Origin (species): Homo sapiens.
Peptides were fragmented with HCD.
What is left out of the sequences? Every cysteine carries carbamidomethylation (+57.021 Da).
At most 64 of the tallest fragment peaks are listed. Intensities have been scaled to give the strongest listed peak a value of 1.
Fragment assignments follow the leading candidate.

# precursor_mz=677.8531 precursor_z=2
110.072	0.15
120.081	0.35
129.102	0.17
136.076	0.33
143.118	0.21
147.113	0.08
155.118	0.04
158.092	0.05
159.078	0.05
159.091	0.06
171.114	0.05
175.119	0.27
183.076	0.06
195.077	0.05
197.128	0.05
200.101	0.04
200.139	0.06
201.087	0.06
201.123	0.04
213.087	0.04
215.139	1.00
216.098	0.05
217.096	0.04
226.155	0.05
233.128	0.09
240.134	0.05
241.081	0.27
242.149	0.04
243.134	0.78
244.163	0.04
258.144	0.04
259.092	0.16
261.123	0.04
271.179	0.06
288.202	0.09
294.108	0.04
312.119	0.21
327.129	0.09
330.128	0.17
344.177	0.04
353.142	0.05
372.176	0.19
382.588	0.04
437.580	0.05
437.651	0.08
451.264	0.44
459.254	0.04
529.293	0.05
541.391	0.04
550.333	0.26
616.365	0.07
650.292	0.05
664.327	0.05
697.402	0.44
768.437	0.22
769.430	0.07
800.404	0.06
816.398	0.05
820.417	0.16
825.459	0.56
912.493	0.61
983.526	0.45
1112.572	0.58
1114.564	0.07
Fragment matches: 175.119 y1 +R, 288.202 y2 +L, 451.264 y3 +Y, 550.333 y4 +V, 697.402 y5 +F, 768.437 y6 +A, 825.459 y7 +G, 912.493 y8 +S, 983.526 y9 +A, 1112.572 y10 +E, 243.134 b2 +IE, 372.176 b3 +E, 158.092 y1-NH3, 271.179 y2-NH3, 215.139 a2, 344.177 a3, 159.078 AS internal, 183.076 EA-H2O internal, 201.087 EA internal, 216.098 ASG internal, 241.081 EE-H2O internal, 259.092 EE internal, 312.119 EEA-H2O internal, 330.128 EEA internal, 120.081 imm. F, 136.076 imm. Y
Proposed peptide: IEEASGAFVYLR [firm]
PTMs: none
Chemical formula: C62H95N15O19
Error: -0.9 ppm
Intensity explained: 76%
Cleavages seen: 10 of 11
Protein match: Tyrosine-protein phosphatase non-receptor type 6 (PTPN6, P29350)
Position in protein: 199-210